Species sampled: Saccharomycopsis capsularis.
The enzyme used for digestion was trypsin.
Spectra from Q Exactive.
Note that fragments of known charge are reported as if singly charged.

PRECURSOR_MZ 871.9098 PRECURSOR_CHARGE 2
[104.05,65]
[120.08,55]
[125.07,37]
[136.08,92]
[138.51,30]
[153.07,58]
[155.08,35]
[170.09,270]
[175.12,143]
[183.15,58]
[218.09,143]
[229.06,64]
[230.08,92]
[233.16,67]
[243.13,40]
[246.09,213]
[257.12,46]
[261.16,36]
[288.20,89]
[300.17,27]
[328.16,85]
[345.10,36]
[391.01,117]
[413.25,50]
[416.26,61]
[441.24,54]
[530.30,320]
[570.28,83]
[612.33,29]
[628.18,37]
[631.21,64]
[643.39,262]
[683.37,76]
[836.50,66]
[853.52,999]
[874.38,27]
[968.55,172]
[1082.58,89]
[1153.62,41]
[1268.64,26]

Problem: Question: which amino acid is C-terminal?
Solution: That is arginine (R).

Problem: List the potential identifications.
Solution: NMNDDANDPILNQIR
Est. probability: 99%
Competing matches: n/a

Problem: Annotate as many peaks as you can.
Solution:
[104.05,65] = immonium M
[120.08,55] = ?
[125.07,37] = ?
[136.08,92] = ?
[138.51,30] = ?
[153.07,58] = ?
[155.08,35] = ?
[170.09,270] = ?
[175.12,143] = y(1)
[183.15,58] = ?
[218.09,143] = a(2)
[229.06,64] = b(2)-NH3
[230.08,92] = int. ND
[233.16,67] = ?
[243.13,40] = ?
[246.09,213] = b(2)
[257.12,46] = ?
[261.16,36] = ?
[288.20,89] = y(2)
[300.17,27] = ?
[328.16,85] = ?
[345.10,36] = int. NDD
[391.01,117] = ?
[413.25,50] = ?
[416.26,61] = y(3)
[441.24,54] = ?
[530.30,320] = y(4)
[570.28,83] = ?
[612.33,29] = ?
[628.18,37] = ?
[631.21,64] = ?
[643.39,262] = y(5)
[683.37,76] = ?
[836.50,66] = y(7)-NH3
[853.52,999] = y(7)
[874.38,27] = ?
[968.55,172] = y(8)
[1082.58,89] = y(9)
[1153.62,41] = y(10)
[1268.64,26] = y(11)

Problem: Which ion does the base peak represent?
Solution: For m/z 853.52, the assignment is y(7): the last 7 residues (PILNQIR), charge 1+.